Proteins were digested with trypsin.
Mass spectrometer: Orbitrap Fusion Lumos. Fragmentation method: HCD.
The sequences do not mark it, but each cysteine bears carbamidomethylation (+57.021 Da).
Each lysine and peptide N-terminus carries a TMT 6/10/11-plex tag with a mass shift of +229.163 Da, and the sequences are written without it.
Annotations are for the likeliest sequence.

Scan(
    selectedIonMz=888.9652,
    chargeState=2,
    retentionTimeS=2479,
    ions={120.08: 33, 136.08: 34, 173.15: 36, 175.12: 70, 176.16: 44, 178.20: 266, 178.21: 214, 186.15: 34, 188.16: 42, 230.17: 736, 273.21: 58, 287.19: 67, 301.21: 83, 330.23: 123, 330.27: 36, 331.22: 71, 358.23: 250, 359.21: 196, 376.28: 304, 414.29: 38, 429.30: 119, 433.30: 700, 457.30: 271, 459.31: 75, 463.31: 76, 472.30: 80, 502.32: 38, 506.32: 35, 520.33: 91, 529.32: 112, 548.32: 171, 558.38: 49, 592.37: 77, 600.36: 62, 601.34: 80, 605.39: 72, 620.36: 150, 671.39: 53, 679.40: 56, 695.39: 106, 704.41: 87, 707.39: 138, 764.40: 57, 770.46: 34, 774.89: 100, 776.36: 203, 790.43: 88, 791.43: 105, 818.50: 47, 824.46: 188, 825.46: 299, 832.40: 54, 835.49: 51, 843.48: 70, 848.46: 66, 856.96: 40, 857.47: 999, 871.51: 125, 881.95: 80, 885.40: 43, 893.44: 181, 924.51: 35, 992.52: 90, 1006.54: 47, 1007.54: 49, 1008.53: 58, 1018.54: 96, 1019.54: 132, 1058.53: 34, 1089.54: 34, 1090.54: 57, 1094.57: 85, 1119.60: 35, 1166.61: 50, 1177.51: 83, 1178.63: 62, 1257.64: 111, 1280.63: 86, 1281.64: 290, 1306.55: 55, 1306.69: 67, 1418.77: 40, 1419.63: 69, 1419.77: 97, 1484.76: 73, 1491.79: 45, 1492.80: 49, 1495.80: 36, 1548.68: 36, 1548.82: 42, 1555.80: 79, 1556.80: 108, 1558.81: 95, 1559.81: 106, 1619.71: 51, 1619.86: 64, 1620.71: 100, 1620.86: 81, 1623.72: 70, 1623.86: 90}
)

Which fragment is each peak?
376.28: y1+ +K
433.30: y2+ +G
548.32: y3+ +N[Deamidated]
695.39: y4+ +F
287.19: b1+ +G
358.23: b2+ +A
457.30: b3+ +V
620.36: b4+ +Y
707.39: b5+ +S
1006.54: y7-CH4SO+
790.43: b6-CH4SO+
1018.54: b8-CH4SO+
1280.63: b10-CH4SO+
330.23: a2+
429.30: a3+
592.37: a4+
679.40: a5+
856.96: prec-CH4SO++
120.08: immonium F
136.08: immonium Y
230.17: intact tag
1007.54: y7-CH4SO+ M+1

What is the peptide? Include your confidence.
- GAVYSM[Oxidation]VEFN[Deamidated]GK | 0.99

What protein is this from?
DNA damage-binding protein 1 (Ddb1, Q3U1J4), residues 868 to 879.

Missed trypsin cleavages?
There are none.

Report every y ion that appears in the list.
y1, y2, y3 and y4.

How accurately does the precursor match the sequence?
The m/z should be 888.9658 in theory, so the error is -0.6 ppm.